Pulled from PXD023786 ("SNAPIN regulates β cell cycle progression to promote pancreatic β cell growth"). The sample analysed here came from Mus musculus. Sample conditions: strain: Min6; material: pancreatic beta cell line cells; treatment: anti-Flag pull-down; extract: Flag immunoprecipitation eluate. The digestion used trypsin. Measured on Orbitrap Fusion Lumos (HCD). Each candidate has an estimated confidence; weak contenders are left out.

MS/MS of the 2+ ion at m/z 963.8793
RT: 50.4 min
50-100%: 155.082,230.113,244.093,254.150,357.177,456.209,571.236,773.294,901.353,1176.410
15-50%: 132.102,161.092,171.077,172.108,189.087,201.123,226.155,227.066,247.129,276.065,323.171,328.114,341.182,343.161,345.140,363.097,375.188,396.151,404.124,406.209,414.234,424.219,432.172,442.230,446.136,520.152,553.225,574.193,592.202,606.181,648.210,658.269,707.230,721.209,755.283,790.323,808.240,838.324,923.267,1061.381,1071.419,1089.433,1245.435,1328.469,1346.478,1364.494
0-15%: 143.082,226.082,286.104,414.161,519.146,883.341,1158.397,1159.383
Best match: STPGVSDDSDQC(cam)DSTQDI
Confidence: very likely
Modifications: carbamidomethylation on C12
Chemical formula: C73H115N21O38S
Precursor mass error: +0.4 ppm
Intensity explained: 43%
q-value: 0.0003
Protein: Dysbindin (Dtnbp1, Q91WZ8)
Residues: 335-352
Species: Mus musculus
Assignments: [(132.102, "y1"), (161.092, "a2"), (171.077, "b2-H2O"), (189.087, "b2"), (247.129, "y2"), (254.150, "int(PGV)"), (341.182, "int(PGVS)"), (343.161, "b4"), (345.140, "int(TQD)"), (357.177, "y3-H2O"), (363.097, "int(C(cam)DS)"), (375.188, "y3"), (404.124, "int(DQC(cam))"), (414.234, "a5"), (424.219, "b5-H2O"), (432.172, "int(DSTQ)"), (442.230, "b5"), (456.209, "int(PGVSD)"), (571.236, "int(PGVSDD)"), (838.324, "y7"), (1071.419, "b11-H2O"), (1089.433, "b11"), (1346.478, "b13-H2O"), (1364.494, "b13")]